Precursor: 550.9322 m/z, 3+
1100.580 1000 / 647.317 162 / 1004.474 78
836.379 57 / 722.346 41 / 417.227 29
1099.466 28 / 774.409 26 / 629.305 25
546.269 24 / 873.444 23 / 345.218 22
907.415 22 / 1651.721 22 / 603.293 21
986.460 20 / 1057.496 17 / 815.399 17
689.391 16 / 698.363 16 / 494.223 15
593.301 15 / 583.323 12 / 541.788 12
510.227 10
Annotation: 345.218: y3, 417.227: b3, 494.223: y9-NH3++, 546.269: b4, 583.323: b5-CH4SO, 593.301: y5, 629.305: b5-H2O, 647.317: b5, 722.346: y6, 815.399: b7, 836.379: y7, 907.415: y8, 986.460: y9-H2O, 1004.474: y9
Leading candidate: RLM(ox)ETPANEM(ox)TPTK (99%)
Modifications: oxidation on M3 and oxidation on M10
Molecular formula: C67H115N19O25S2
Theoretical neutral mass: 1649.7753 Da
Mass error: -0.3 ppm
Intensity explained: 31%
Backbone bonds with an ion: 8 of 13
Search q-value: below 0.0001
Species: Bos taurus
Observed mass: 1649.775 Da
Stretches of unproven order: R1-M3, M10-T11, P12-K14

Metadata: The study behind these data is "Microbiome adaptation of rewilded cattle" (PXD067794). The biological material was derived from Bos taurus. Sample details: material: feces; setting: rewilded free-ranging herd, forest and coastal foraging; extract: microbial cell protein, in-gel tryptic digest. The digest was prepared with trypsin. For these measurements the instrument was timsTOF Pro.